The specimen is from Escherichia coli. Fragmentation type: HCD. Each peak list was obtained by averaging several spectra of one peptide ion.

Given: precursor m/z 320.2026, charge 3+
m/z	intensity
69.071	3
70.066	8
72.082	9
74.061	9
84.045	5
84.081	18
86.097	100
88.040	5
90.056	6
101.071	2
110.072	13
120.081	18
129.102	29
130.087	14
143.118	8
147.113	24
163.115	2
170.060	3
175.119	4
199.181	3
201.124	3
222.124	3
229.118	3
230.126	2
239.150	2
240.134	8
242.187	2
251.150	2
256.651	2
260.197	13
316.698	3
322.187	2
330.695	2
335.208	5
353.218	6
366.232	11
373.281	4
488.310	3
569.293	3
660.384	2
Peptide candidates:
#1 QKLTDLIK - 99%
PTMs: none
Elemental formula: C43H79N11O13
Calculated monoisotopic mass: 957.5859 Da
Bonds covered: 4 of 7
Protein: Phage shock protein A (pspA, P0AFM6)
Protein positions: 95-102
Protein's organism: Escherichia coli
Fragment matches:
147.113 → y1
74.061 → y1^2+
260.197 → y2
373.281 → y3
488.310 → y4
129.102 → y1-H2O
130.087 → y1-NH3
242.187 → y2-H2O
239.150 → b2-H2O
240.134 → b2-NH3
120.081 → b2-H2O^2+
353.218 → b3-NH3
569.293 → b5-NH3
101.071 → a1
201.124 → int(DL-CO)
229.118 → int(DL)
84.045 → imm(Q-NH3)
84.081 → imm(K-NH3)
86.097 → imm(L/I)
88.040 → imm(D)